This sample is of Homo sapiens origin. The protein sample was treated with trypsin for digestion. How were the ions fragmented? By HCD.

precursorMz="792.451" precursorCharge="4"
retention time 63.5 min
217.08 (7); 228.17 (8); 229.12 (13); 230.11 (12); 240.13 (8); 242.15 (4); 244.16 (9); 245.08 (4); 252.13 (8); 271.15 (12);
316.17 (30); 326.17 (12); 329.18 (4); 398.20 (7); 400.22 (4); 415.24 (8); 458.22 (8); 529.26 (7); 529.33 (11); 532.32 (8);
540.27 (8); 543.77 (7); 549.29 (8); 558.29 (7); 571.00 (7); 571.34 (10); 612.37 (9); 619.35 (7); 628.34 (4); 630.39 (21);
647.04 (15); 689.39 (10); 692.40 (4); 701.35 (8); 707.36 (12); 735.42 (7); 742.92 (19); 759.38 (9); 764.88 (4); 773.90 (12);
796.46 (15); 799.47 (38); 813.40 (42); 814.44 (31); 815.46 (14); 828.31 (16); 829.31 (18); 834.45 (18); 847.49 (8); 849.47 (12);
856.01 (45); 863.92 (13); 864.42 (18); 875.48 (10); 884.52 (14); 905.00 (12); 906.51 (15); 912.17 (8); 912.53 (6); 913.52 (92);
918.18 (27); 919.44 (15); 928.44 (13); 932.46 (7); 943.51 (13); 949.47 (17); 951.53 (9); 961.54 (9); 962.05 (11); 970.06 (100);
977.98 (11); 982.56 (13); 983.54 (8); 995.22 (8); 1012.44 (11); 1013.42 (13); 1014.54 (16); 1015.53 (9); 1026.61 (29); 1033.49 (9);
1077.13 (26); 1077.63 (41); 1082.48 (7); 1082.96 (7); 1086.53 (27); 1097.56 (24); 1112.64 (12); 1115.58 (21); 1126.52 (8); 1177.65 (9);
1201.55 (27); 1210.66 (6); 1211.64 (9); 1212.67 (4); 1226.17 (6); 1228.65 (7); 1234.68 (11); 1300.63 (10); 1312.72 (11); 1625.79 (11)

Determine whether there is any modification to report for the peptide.
No.

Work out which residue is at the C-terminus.
Lysine, written K.

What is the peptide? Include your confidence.
AIMVKGVDEATIIDILTKRNNAQRQQIK - 99%

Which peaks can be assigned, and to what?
{"int(DE-CO)": 217.08, "int(VK)": 228.17, "int(ID)": 229.12, "int(QI)": 242.15, "int(DE)": 245.08, "b3": 316.17, "int(KGVD)": 400.22, "b4": 415.24, "b11-H2O^2": 549.29, "b11^2": 558.29, "y14^3": 571.00, "y14^3 isotope": 571.34, "y10^2": 628.34, "y16^3": 647.04, "y11^2": 692.40, "y12^2": 742.92, "y13^2": 799.47, "b8": 814.44, "y14-NH3^2": 847.49, "y14^2": 856.01, "y23^3": 875.48, "y15-NH3^2": 905.00, "y15^2": 913.52, "y24^3": 918.18, "b9": 943.51, "y16-NH3^2": 961.54, "y16-NH3^2 isotope": 962.05, "y16^2": 970.06, "b10": 1014.54, "y17^2": 1026.61, "y18^2": 1077.13, "y18^2 isotope": 1077.63, "b11-H2O": 1097.56, "y19^2": 1112.64, "b11": 1115.58, "b12-H2O": 1210.66, "b12-NH3": 1211.64, "y21-NH3^2": 1226.17, "b12": 1228.65, "y21^2": 1234.68, "y23^2": 1312.72}

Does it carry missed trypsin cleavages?
4 (after K5, K18, R19 and R24).

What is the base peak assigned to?
Ion y16^2 is the peak at m/z 970.06: the last 16 residues (IDILTKRNNAQRQQIK), charge 2+.